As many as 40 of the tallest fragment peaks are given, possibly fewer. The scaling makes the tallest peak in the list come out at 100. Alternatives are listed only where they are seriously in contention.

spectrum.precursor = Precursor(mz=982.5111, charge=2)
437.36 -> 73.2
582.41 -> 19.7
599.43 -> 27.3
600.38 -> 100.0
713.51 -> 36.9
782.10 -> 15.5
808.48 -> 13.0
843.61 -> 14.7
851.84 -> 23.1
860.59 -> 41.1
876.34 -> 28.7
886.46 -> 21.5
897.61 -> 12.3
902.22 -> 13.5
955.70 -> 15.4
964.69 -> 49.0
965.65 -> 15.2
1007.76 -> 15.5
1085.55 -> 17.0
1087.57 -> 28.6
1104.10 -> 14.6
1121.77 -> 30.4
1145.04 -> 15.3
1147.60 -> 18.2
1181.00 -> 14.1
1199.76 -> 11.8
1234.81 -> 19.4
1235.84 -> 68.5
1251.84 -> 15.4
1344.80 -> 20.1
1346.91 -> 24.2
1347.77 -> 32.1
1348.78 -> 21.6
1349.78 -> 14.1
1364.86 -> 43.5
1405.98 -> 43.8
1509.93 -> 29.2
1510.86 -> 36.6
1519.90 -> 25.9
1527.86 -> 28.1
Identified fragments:
437.36 → y(4)
582.41 → y(5)-H2O
599.43 → b(6)-NH3
600.38 → y(5)
713.51 → y(6)
843.61 → b(8)
860.59 → y(7)
1007.76 → y(8)
1087.57 → b(10)-NH3
1121.77 → y(9)
1235.84 → y(10)
1251.84 → b(11)
1347.77 → b(12)-NH3
1348.78 → y(11)
1349.78 → y(11) isotope
1364.86 → b(12)
1405.98 → y(12)
1509.93 → b(13)-H2O
1510.86 → b(13)-NH3
1519.90 → y(13)
1527.86 → b(13)
ID: IMSLNGLNNFFIYPGQK(+8) (99%)
Mods: a heavy SILAC label on K17 | Theoretical neutral mass: 1963.0117 Da | Backbone bonds with an ion: 10 of 16 | Observed mass: 1963.008 Da

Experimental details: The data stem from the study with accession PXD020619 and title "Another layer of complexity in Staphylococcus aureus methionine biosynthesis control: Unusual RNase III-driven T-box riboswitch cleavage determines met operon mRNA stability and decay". Sample species: Staphylococcus aureus subsp. aureus str. Newman. Conditions of this sample: strain: Newman; material: cells; medium: chemically defined medium without methionine; treatment: methionine addition after methionine deprivation; dose: 10 mM methionine. Enzyme: trypsin. Fragment tolerance: 0.5 m/z.